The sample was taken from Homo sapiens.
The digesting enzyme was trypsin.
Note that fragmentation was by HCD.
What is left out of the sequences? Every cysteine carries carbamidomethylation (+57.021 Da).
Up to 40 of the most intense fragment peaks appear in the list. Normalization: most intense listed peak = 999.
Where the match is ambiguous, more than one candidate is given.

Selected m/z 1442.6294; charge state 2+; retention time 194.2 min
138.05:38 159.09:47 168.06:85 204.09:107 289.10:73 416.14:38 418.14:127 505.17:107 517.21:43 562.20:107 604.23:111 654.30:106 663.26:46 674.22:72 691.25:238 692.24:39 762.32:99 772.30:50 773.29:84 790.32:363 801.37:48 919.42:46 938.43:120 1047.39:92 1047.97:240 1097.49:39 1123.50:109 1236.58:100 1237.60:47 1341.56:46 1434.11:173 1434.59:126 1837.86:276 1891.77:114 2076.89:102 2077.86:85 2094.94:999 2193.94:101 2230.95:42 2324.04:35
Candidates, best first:
1) WSCQEVPCPGTCSVLGGAHFSTFDGK - 90%
Molecular formula: C124H182N34O40S3 | Monoisotopic mass: 2883.2415 Da | Precursor mass error: +1.0 ppm | Intensity explained: 82% | Bonds covered: 9 of 25 | Organism: Homo sapiens
Explained peaks:
138.05 38 none
159.09 47 W immonium
168.06 85 none
204.09 107 none
289.10 73 int CQ
416.14 38 b(3)-18
418.14 127 int CQE
505.17 107 int SCQE
517.21 43 int CQEV
562.20 107 b(4)
604.23 111 none
654.30 106 y(6)
663.26 46 none
674.22 72 b(5)-17
691.25 238 b(5)
692.24 39 none
762.32 99 a(6)
772.30 50 b(6)-18
773.29 84 b(6)-17
790.32 363 b(6)
801.37 48 y(7)
919.42 46 y(18)^2+
938.43 120 y(8)
1047.39 92 b(8)
1047.97 240 y(20)^2+
1097.49 39 y(21)^2+
1123.50 109 y(11)
1236.58 100 y(12)
1237.60 47 none
1341.56 46 none
1434.11 173 precursor-17^2+
1434.59 126 none
1837.86 276 y(18)
1891.77 114 none
2076.89 102 y(20)-18
2077.86 85 y(20)-17
2094.94 999 y(20)
2193.94 101 none
2230.95 42 b(20)
2324.04 35 none